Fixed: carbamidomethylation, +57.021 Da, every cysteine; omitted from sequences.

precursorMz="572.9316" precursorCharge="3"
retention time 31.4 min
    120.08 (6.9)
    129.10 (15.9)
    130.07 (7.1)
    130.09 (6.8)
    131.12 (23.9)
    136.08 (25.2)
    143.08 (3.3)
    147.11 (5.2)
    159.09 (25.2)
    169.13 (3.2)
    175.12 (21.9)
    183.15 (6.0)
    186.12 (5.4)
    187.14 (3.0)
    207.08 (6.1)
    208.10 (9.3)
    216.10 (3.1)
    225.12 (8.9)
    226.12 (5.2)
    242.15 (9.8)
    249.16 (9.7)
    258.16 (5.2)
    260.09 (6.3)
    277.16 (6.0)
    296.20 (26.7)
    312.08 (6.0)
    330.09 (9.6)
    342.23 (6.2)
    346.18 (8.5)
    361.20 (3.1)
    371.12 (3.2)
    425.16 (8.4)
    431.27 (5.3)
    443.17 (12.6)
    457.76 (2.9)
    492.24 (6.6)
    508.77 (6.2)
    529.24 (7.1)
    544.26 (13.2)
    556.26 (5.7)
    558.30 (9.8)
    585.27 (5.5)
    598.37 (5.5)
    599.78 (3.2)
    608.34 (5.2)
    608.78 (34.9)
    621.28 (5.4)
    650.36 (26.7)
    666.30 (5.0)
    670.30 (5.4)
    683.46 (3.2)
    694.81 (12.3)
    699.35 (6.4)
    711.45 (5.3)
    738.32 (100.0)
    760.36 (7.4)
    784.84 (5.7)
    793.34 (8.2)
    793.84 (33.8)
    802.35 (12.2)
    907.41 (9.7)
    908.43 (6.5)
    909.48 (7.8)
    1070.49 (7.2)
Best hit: LQSGDEYFREMWR (confidence 99%)
Molecular formula: C76H109N21O23S; Monoisotopic mass: 1715.7726 Da; Error: +0.2 ppm; Share of listed intensity explained: 52%; Cleavages seen: 11 of 12; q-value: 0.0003; Neutral mass: 1715.773 Da; Order taken from the database: F8-R9
Ion assignments:
    120.08 (6.9) (imm F)
    129.10 (15.9) (unknown)
    130.07 (7.1) (unknown)
    130.09 (6.8) (unknown)
    131.12 (23.9) (unknown)
    136.08 (25.2) (imm Y)
    143.08 (3.3) (unknown)
    147.11 (5.2) (unknown)
    159.09 (25.2) (imm W)
    169.13 (3.2) (unknown)
    175.12 (21.9) (y1)
    183.15 (6.0) (unknown)
    186.12 (5.4) (unknown)
    187.14 (3.0) (unknown)
    207.08 (6.1) (unknown)
    208.10 (9.3) (unknown)
    216.10 (3.1) (int. QS)
    225.12 (8.9) (b2-NH3)
    226.12 (5.2) (unknown)
    242.15 (9.8) (b2)
    249.16 (9.7) (unknown)
    258.16 (5.2) (unknown)
    260.09 (6.3) (int. SGD)
    277.16 (6.0) (unknown)
    296.20 (26.7) (unknown)
    312.08 (6.0) (unknown)
    330.09 (9.6) (unknown)
    342.23 (6.2) (unknown)
    346.18 (8.5) (unknown)
    361.20 (3.1) (y2)
    371.12 (3.2) (unknown)
    425.16 (8.4) (unknown)
    431.27 (5.3) (unknown)
    443.17 (12.6) (unknown)
    457.76 (2.9) (unknown)
    492.24 (6.6) (y3)
    508.77 (6.2) (unknown)
    529.24 (7.1) (unknown)
    544.26 (13.2) (y7++)
    556.26 (5.7) (unknown)
    558.30 (9.8) (unknown)
    585.27 (5.5) (unknown)
    598.37 (5.5) (unknown)
    599.78 (3.2) (y8-H2O++)
    608.34 (5.2) (unknown)
    608.78 (34.9) (y8++)
    621.28 (5.4) (y4)
    650.36 (26.7) (unknown)
    666.30 (5.0) (y9++)
    670.30 (5.4) (unknown)
    683.46 (3.2) (unknown)
    694.81 (12.3) (y10++)
    699.35 (6.4) (unknown)
    711.45 (5.3) (unknown)
    738.32 (100.0) (y11++)
    760.36 (7.4) (y5-NH3)
    784.84 (5.7) (unknown)
    793.34 (8.2) (b7)
    793.84 (33.8) (y12-NH3++)
    802.35 (12.2) (y12++)
    907.41 (9.7) (unknown)
    908.43 (6.5) (unknown)
    909.48 (7.8) (unknown)
    1070.49 (7.2) (y7-NH3)

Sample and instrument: The digest was prepared with trypsin. These are HCD spectra acquired on Q Exactive.